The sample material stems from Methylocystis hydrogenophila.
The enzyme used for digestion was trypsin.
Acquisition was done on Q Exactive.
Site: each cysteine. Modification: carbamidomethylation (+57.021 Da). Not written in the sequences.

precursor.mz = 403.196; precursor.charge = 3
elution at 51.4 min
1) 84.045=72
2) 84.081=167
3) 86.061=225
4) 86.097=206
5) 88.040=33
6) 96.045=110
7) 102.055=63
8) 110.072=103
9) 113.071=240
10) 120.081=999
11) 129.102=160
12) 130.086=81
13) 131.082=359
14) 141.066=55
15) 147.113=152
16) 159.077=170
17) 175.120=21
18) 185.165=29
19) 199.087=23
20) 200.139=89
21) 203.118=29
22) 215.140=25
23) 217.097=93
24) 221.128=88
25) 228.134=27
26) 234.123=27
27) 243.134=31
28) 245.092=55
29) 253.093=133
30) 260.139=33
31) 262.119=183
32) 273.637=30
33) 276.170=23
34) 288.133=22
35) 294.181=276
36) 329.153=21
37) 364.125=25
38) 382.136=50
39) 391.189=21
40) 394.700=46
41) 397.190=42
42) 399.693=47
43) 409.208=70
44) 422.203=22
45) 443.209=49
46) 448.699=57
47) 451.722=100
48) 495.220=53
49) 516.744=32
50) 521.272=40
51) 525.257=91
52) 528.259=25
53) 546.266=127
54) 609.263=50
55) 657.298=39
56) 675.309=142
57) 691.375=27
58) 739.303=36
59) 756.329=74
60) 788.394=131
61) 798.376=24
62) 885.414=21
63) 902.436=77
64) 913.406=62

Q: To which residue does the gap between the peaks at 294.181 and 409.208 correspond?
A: That is a gap of 115.027, so it matches aspartate (D) (residue mass 115.027).

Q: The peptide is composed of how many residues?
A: 10 residues in total.

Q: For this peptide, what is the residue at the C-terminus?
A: K (lysine).

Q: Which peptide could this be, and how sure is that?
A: GTFNLEHDFK [0.99]

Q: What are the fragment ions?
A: 147.113 is y1 | 294.181 is y2 | 409.208 is y3 | 546.266 is y4 | 273.637 is y4^2 | 675.309 is y5 | 788.394 is y6 | 394.700 is y6^2 | 902.436 is y7 | 451.722 is y7^2 | 525.257 is y8^2 | 159.077 is b2 | 129.102 is y1-18 | 130.086 is y1-17 | 276.170 is y2-18 | 528.259 is y4-18 | 657.298 is y5-18 | 329.153 is y5-18^2 | 885.414 is y7-17 | 443.209 is y7-17^2 | 516.744 is y8-17^2 | 141.066 is b2-18 | 288.133 is b3-18 | 391.189 is b7-18^2 | 448.699 is b8-18^2 | 131.082 is a2 | 397.190 is precursor-18^3 | 200.139 is internal NL-28 | 215.140 is internal LE-28 | 228.134 is internal NL | 234.123 is internal FN-28 | 243.134 is internal LE | 253.093 is internal HD | 262.119 is internal FN | 364.125 is internal EHD-18 | 382.136 is internal EHD | 495.220 is internal LEHD | 84.045 is immonium E-18 | 84.081 is immonium K-17 | 86.097 is immonium L/I | 88.040 is immonium D | 102.055 is immonium E | 110.072 is immonium H | 120.081 is immonium F